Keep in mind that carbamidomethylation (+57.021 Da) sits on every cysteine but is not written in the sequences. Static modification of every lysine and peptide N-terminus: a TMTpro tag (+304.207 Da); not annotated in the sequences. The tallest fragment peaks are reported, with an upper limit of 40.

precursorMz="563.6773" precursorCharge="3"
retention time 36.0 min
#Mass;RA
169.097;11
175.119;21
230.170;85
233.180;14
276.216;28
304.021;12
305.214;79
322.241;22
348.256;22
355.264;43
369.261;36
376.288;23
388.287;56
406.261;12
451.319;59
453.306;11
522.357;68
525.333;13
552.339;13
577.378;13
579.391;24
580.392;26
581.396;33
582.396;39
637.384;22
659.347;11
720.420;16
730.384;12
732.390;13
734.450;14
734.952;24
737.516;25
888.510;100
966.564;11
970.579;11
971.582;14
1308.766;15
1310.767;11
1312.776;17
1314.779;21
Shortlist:
1. KPAM[Oxidation]DAK 99%
Molecular formula: C56[13C]21H132N12[15N]6O20S
Theoretical neutral mass: 1688.0113 Da
Explained intensity: 38%
Backbone bonds with an ion: 5 of 6
Precursor neutral mass: 1688.010 Da
Stretches of unproven order: P2-A3
Labelled peaks: y1 451.319 | y2 522.357 | y3 637.384 | b1 737.516 | b1(2+) 369.261 | b3(2+) 453.306 | y4-CH4SO 720.420 | y6-CH4SO 888.510 | whole tag 305.214

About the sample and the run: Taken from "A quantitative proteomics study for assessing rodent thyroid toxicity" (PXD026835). Sample from Rattus norvegicus. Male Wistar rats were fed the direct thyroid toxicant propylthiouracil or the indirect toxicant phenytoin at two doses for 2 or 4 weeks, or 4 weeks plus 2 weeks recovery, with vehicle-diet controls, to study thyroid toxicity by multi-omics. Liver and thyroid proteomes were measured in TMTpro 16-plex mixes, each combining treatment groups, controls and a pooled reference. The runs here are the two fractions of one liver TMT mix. Proteolysis was carried out with trypsin. Spectra were acquired by HCD fragmentation; the instrument was Q Exactive HF.